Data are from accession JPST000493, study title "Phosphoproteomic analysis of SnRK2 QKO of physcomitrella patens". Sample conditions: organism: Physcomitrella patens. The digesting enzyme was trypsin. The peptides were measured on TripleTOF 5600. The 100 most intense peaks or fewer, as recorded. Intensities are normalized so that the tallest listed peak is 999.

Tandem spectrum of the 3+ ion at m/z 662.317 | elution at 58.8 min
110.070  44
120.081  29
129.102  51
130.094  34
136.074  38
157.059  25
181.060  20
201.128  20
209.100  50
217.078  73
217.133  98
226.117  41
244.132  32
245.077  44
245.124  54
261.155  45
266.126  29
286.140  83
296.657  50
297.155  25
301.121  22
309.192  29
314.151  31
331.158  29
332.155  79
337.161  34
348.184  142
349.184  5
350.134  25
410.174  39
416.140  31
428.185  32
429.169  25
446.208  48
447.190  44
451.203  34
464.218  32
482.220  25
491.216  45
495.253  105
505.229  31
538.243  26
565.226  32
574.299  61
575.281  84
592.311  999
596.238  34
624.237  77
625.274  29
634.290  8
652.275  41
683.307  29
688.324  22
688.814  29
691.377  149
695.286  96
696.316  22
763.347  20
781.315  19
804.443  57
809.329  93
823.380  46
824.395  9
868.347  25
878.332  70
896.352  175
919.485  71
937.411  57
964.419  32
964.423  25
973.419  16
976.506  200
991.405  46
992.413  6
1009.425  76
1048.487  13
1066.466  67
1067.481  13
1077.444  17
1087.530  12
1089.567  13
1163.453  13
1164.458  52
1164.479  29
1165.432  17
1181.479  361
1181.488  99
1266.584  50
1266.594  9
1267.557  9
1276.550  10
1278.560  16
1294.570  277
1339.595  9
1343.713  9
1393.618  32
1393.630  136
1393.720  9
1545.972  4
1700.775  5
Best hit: DENGAHANSLGDLVPFSNK
Assignment confidence: 99%
Modified residues: none; Calculated monoisotopic mass: 1983.9286 Da; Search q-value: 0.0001; Measured neutral mass: 1983.929 Da
Matched peaks: imm(H) = 110.070, imm(F) = 120.081, y1-H2O = 129.102, a2 = 217.078, y2-NH3 = 244.132, b2 = 245.077, y2 = 261.155, internal GAH = 266.126, internal LGD = 286.140, y5^2 = 296.657, y3-NH3 = 331.158, internal GAHA = 337.161, y3 = 348.184, y3 iso1 = 349.184, b4 = 416.140, y4 = 495.253, b10^2 = 505.229, y5-H2O = 574.299, y5-NH3 = 575.281, y5 = 592.311, a6 = 596.238, b6 = 624.237, b14-H2O^2 = 688.324, b14-NH3^2 = 688.814, y6 = 691.377, b7 = 695.286, b8 = 809.329, a9 = 868.347, b9-H2O = 878.332, b9 = 896.352, y8 = 919.485, y9 = 976.506, b10-H2O = 991.405, b10-H2O iso1 = 992.413, b10 = 1009.425, b11 = 1066.466, b12-H2O = 1163.453, b12-NH3 = 1164.458, b12 = 1181.479, b13-H2O = 1276.550, b13 = 1294.570, y13-H2O = 1343.713, b14 = 1393.630